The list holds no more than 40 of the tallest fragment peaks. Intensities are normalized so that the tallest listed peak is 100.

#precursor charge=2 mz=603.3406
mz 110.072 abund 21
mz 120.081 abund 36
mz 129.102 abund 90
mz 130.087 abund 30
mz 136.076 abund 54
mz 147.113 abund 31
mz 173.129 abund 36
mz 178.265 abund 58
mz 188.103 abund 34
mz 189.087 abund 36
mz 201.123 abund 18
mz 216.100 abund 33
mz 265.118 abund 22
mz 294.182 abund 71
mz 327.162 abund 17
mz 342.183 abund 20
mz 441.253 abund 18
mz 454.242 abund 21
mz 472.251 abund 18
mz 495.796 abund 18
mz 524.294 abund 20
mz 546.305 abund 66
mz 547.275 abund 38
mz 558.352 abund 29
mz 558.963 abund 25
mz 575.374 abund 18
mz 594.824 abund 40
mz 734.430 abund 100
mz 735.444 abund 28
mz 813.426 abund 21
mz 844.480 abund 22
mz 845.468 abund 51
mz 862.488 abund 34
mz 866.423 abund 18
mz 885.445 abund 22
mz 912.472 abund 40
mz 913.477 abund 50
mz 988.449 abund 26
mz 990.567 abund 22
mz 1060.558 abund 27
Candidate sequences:
#1 NTKQPIMVFK: confident
Molecular formula: C55H92N14O14S
Calculated monoisotopic mass: 1204.6638 Da
Cleavages seen: 7 of 9
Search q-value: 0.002
Protein: E3 ubiquitin-protein ligase COP1 (COP1, Q8NHY2)
Protein's organism: Homo sapiens
Observed mass: 1204.667 Da
Order taken from the database: N1-T2, P5-I6
Matched peaks:
734.430 y6+
129.102 y1-H2O+
294.182 y2+
845.468 y7-NH3+
594.824 prec-NH3++
120.081 imm(F)
188.103 a2+
862.488 y7+
216.100 b2+
147.113 y1+
130.087 y1-NH3+
990.567 y8+
454.242 b4-H2O+
813.426 b7+
524.294 y4+
342.183 int(PIM)
495.796 y8++
472.251 b4+
441.253 int(PIMV)
327.162 b3-NH3+

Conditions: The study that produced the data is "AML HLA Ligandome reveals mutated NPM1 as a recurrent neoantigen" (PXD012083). The sample analysed here came from Homo sapiens. Conditions of this sample: clinical group: acute myeloid leukemia; extract: HLA-bound peptides (immunoprecipitation). The workflow contained no protease digestion step. Fragmentation technique: HCD.